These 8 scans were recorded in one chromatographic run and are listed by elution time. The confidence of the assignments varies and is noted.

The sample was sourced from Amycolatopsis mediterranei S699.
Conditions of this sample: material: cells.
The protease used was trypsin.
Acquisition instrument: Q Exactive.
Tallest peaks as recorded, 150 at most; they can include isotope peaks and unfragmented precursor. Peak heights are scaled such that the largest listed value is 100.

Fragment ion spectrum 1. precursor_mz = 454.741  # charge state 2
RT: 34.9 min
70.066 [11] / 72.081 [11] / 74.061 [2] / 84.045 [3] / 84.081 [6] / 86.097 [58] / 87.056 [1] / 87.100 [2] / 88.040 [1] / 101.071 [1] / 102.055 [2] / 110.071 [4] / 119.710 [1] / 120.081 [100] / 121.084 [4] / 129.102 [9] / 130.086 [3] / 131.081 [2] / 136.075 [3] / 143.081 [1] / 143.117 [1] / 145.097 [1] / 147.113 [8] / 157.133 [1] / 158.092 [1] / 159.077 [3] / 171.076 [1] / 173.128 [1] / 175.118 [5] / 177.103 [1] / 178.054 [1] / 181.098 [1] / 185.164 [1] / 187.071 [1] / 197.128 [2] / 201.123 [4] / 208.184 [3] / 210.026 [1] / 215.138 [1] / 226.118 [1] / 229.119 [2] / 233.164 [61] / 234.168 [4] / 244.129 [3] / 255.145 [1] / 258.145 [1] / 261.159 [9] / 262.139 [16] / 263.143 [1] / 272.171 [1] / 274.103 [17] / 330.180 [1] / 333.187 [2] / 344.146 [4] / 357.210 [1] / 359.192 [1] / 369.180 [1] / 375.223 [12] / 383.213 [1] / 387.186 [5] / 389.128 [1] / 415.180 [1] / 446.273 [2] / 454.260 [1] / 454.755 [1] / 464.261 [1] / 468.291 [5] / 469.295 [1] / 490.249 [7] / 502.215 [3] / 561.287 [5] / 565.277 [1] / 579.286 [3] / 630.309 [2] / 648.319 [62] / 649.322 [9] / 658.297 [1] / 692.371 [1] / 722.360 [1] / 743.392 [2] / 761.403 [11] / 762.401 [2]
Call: FLSADLDK [99%]
PTMs: none
Molecular formula: C41H65N9O14
Matched intensity: 83%
Protein match: Phosphatidylserine decarboxylase proenzyme (psd, A0A9R0P6J9)
Position in protein: 141-148
Peak labels: 147.113 y1, 262.139 y2, 375.223 y3, 490.249 y4, 561.287 y5, 648.319 y6, 761.403 y7, 261.159 b2, 129.102 y1-H2O, 130.086 y1-NH3, 244.129 y2-H2O, 357.210 y3-H2O, 630.309 y6-H2O, 743.392 y7-H2O, 330.180 b3-H2O, 233.164 a2, 131.081 internal SA-CO, 159.077 internal SA, 173.128 internal LS-CO, 187.071 internal AD, 201.123 internal LS, 229.119 internal DL, 274.103 internal SAD, 344.146 internal DLD, 387.186 internal LSAD, 415.180 internal ADLD, 84.081 imm K-NH3, 86.097 imm L/I, 88.040 imm D, 120.081 imm F, 87.100 imm L/I+i, 121.084 imm F+i, 234.168 a2+i, 263.143 y2+i, 649.322 y6+i, 762.401 y7+i

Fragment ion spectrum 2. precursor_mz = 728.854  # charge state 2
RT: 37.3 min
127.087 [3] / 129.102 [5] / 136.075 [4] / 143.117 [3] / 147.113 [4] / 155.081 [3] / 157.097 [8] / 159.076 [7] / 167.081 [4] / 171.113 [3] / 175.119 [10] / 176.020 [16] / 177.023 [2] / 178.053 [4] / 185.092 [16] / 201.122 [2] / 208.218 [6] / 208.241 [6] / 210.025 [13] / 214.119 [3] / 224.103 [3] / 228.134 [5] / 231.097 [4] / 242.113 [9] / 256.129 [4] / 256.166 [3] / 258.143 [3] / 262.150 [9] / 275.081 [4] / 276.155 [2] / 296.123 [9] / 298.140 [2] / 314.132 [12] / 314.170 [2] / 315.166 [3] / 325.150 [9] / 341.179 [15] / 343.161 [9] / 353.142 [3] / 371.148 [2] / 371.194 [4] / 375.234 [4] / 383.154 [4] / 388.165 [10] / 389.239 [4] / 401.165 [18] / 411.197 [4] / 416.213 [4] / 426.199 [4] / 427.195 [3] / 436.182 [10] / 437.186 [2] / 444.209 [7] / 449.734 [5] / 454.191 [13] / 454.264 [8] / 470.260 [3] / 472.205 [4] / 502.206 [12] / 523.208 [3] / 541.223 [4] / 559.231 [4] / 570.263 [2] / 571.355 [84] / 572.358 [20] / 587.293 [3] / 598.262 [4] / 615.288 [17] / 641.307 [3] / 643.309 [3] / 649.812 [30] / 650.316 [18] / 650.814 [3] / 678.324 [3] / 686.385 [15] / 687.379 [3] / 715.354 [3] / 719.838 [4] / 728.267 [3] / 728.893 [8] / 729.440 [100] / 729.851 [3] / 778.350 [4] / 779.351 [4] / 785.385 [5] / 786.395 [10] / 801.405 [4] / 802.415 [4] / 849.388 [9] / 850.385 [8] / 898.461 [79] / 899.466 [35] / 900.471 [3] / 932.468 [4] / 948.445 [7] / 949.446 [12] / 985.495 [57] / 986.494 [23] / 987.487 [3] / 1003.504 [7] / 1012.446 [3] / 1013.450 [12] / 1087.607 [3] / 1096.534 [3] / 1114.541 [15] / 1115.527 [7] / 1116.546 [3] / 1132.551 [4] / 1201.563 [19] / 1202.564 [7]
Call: TGPSESPDDPVLSR [90%]
PTMs: none
Molecular formula: C60H97N17O25
Matched intensity: 57%
Protein match: DUF2017 domain-containing protein (RAM_39645, A0A9R0P4W8)
Position in protein: 54-67
Peak labels: 175.119 y1, 262.150 y2, 375.234 y3, 571.355 y5, 686.385 y6, 801.405 y7, 898.461 y8, 449.734 y8²⁺, 985.495 y9, 1114.541 y10, 1201.563 y11, 649.812 y12²⁺, 678.324 y13²⁺, 159.076 b2, 256.129 b3, 343.161 b4, 472.205 b5, 559.231 b6, 1096.534 y10-H2O, 325.150 b4-H2O, 454.191 b5-H2O, 541.223 b6-H2O, 228.134 a3, 315.166 a4, 719.838 precursor-H2O²⁺, 127.087 internal GP-CO, 155.081 internal GP, 157.097 internal PS-CO, 167.081 internal PS-H2O, 185.092 internal PS, 201.122 internal LS, 224.103 internal GPS-H2O, 242.113 internal GPS, 296.123 internal PSE-H2O, 314.132 internal PSE, 401.165 internal PSES, 572.358 y5+i, 650.316 y12²⁺+i, 650.814 y12²⁺+2i, 802.415 y7+i, 899.466 y8+i, 900.471 y8+2i, 986.494 y9+i, 1202.564 y11+i
Likely interfering peptide: TGDGLYAAADQM(ox)AR [z=2] - 444.209 b5, 778.350 y7, 849.388 y8, 1012.446 y9

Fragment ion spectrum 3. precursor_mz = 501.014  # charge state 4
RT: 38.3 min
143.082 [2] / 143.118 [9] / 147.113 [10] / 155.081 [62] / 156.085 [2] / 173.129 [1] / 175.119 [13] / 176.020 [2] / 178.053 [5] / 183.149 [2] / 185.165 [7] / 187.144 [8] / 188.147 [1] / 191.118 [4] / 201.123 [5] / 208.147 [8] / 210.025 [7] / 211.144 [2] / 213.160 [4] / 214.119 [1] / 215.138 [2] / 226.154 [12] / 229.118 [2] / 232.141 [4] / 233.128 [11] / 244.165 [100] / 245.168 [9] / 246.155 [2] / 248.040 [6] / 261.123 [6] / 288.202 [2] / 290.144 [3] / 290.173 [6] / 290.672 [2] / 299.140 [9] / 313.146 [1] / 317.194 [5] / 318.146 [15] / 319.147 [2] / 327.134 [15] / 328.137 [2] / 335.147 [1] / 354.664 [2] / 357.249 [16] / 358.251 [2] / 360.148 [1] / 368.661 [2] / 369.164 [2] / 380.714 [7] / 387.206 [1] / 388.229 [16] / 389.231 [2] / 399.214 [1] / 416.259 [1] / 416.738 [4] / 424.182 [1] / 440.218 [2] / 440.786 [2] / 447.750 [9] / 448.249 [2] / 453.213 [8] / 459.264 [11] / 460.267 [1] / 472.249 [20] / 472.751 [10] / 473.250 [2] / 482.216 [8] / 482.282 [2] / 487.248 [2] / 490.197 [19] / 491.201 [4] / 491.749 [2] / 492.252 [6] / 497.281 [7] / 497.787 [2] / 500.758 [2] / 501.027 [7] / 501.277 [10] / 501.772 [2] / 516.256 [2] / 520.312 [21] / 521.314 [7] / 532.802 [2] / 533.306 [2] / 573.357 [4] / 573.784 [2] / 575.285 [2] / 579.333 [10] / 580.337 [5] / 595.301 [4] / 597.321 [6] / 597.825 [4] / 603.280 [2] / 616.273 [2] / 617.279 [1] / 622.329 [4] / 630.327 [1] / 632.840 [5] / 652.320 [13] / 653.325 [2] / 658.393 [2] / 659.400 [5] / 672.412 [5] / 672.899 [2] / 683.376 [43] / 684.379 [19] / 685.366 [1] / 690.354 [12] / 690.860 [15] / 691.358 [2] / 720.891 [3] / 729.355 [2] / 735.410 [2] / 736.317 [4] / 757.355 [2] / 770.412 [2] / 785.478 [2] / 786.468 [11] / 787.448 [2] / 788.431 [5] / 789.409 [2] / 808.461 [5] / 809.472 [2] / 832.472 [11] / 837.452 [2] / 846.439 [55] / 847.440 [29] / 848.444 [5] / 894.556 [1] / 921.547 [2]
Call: RPVTVFHGVAEADYAAAAR [98%]
PTMs: none
Molecular formula: C89H137N27O26
Matched intensity: 20%
Protein match: Glycosyl transferase (RAM_38015, A0A9R0P4E5)
Position in protein: 87-105
Peak labels: 175.119 y1, 246.155 y2, 317.194 y3, 388.229 y4, 459.264 y5, 622.329 y6, 447.750 b8²⁺, 497.281 b9²⁺, 532.802 b10²⁺, 597.321 b11²⁺, 632.840 b12²⁺, 690.354 b13²⁺, 573.784 y12-H2O²⁺, 683.376 b6-NH3, 389.231 y4+i, 448.249 b8²⁺+i, 460.267 y5+i, 497.787 b9²⁺+i, 533.306 b10²⁺+i, 597.825 b11²⁺+i, 684.379 b6-NH3+i, 690.860 b13²⁺+i, 691.358 b13²⁺+2i

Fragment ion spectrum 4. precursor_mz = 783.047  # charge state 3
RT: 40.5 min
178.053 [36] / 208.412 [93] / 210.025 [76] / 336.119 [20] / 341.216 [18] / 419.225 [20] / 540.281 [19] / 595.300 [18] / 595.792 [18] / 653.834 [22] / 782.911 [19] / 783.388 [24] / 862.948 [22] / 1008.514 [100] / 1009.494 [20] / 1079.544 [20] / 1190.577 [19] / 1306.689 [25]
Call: AGYDTDGYVVVQAPDHVVENAK [60%]
Peak labels: 1008.514 y9, 1079.544 y10, 540.281 y10²⁺, 1306.689 y12, 653.834 y12²⁺, 862.948 y16²⁺, 1190.577 y11-NH3, 595.300 y11-H2O²⁺, 595.792 y11-NH3²⁺, 336.119 internal GYD

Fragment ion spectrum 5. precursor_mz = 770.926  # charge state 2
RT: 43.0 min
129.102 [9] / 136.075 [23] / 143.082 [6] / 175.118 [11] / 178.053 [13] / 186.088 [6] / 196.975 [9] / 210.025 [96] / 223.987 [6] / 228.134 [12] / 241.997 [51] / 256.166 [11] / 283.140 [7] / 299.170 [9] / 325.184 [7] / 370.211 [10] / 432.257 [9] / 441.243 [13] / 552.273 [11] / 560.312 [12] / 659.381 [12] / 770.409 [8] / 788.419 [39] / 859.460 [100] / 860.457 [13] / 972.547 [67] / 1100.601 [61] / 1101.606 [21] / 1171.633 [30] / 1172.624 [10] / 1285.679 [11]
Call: AALNAQLAEVQSAVR [99%]
PTMs: none
Molecular formula: C65H113N21O22
Matched intensity: 66%
Protein match: biotin carboxylase (RAM_21220, A0A9R0NY31)
Position in protein: 1762-1776
Peak labels: 175.118 y1, 432.257 y4, 560.312 y5, 659.381 y6, 788.419 y7, 859.460 y8, 972.547 y9, 1100.601 y10, 1171.633 y11, 1285.679 y12, 143.082 b2, 256.166 b3, 370.211 b4, 441.243 b5, 552.273 b6-NH3, 186.088 internal NA, 228.134 internal LN, 299.170 internal ALN, 860.457 y8+i, 1101.606 y10+i

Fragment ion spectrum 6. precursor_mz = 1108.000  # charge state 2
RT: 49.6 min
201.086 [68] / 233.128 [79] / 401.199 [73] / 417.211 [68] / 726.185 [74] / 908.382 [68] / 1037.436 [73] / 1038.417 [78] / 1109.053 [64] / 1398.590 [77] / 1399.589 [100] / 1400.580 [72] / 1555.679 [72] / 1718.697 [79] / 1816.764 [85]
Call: AEISPYGVFDVTDTDDEDVK [60%]
Peak labels: 1037.436 y9, 1398.590 y12, 201.086 b2, 401.199 b4, 417.211 internal PYGV, 1399.589 y12+i, 1400.580 y12+2i

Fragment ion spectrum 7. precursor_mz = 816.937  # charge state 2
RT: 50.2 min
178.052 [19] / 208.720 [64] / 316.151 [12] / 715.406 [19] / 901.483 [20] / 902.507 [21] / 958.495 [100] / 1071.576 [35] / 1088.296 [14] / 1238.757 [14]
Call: YGVELIGADIDAIQR [90%]
PTMs: none
Molecular formula: C72H117N19O24
Matched intensity: 55%
Protein match: Carbamoyl phosphate synthase large chain (carB, A0A9R0NVB2)
Position in protein: 111-125
Peak labels: 715.406 y6, 901.483 y8, 958.495 y9, 1071.576 y10

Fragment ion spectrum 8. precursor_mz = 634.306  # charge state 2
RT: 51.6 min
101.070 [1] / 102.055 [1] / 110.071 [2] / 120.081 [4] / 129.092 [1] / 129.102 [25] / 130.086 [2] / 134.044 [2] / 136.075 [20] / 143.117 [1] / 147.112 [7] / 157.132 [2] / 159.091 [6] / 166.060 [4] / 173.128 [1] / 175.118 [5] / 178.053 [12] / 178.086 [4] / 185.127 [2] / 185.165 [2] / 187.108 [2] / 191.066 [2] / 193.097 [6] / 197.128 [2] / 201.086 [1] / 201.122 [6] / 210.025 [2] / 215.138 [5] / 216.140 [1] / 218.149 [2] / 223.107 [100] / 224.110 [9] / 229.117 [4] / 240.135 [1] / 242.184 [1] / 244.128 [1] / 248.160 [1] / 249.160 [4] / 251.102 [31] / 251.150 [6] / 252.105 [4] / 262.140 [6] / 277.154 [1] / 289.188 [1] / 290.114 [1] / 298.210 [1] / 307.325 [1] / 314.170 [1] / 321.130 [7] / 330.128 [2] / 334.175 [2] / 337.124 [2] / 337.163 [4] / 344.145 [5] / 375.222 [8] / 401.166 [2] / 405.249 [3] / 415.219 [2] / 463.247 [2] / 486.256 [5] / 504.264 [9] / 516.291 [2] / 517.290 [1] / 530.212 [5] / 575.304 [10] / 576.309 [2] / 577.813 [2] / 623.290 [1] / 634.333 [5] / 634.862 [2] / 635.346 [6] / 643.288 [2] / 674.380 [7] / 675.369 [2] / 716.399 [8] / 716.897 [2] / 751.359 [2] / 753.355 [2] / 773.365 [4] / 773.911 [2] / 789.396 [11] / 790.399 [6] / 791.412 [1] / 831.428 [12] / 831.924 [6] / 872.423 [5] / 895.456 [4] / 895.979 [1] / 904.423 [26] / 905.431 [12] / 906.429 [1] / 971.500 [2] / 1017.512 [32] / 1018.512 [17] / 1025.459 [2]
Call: SYLDDVAELDK [99%]
PTMs: none
Molecular formula: C55H86N12O22
Matched intensity: 66%
Protein match: Tryptophan--tRNA ligase (trpS, A0A9R0NRK9)
Position in protein: 302-312
Peak labels: 147.112 y1, 262.140 y2, 375.222 y3, 504.264 y4, 575.304 y5, 789.396 y7, 904.423 y8, 1017.512 y9, 251.102 b2, 129.102 y1-H2O, 130.086 y1-NH3, 244.128 y2-H2O, 486.256 y4-H2O, 223.107 a2, 201.086 internal AE, 201.122 internal LD-CO, 229.117 internal LD, 249.160 internal YL-CO, 277.154 internal YL, 314.170 internal AEL, 330.128 internal DDV, 344.145 internal LDD, 401.166 internal DDVA, 102.055 imm E, 136.075 imm Y, 224.110 a2+i, 252.105 b2+i, 576.309 y5+i, 790.399 y7+i, 905.431 y8+i, 906.429 y8+2i, 1018.512 y9+i